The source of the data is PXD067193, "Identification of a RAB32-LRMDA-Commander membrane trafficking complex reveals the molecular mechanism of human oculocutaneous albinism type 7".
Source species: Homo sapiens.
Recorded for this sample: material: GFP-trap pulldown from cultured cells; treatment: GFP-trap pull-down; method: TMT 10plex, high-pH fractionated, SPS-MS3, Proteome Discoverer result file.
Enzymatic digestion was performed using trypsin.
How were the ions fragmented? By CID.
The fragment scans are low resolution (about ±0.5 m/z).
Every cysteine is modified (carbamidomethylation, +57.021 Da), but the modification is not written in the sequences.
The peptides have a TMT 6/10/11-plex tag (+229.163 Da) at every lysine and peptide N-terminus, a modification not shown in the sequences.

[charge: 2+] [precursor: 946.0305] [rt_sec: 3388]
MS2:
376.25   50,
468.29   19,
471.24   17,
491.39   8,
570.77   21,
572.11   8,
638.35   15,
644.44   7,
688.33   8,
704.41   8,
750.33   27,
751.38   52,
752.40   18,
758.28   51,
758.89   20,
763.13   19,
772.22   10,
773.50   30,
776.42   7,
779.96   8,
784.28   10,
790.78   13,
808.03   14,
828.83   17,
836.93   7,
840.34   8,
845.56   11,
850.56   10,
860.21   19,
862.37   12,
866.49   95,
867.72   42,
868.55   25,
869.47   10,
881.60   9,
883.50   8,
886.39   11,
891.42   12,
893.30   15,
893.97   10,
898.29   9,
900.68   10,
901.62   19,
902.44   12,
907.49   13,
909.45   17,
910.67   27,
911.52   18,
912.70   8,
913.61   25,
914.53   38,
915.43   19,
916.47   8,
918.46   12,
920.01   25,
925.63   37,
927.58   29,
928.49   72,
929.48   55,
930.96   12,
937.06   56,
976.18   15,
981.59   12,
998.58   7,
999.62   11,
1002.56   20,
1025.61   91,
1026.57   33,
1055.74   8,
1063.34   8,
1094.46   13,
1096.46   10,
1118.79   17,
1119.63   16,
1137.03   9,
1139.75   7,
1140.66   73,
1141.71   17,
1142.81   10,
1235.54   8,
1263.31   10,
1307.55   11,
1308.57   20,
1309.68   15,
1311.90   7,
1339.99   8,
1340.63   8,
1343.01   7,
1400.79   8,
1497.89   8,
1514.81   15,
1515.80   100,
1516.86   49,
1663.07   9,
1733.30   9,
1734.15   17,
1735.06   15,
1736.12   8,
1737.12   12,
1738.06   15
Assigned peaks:
376.25,y1
491.39,y2
638.35,y3
644.44,b2
751.38,y4
752.40,y4 13C
773.50,b3
866.49,y5
910.67,b4
911.52,b4 13C
937.06,precursor-H2O²⁺
981.59,y6
1025.61,b5
1026.57,b5 13C
1140.66,b6
1141.71,b6 13C
1400.79,b8
1497.89,b9-H2O
1515.80,b9
1516.86,b9 13C
Rank 1: GKEHDDIFDK
Confidence in the match: firm
Theoretical neutral mass: 1890.0456 Da; Organism: Homo sapiens; Order not shown by the fragments: G1-K2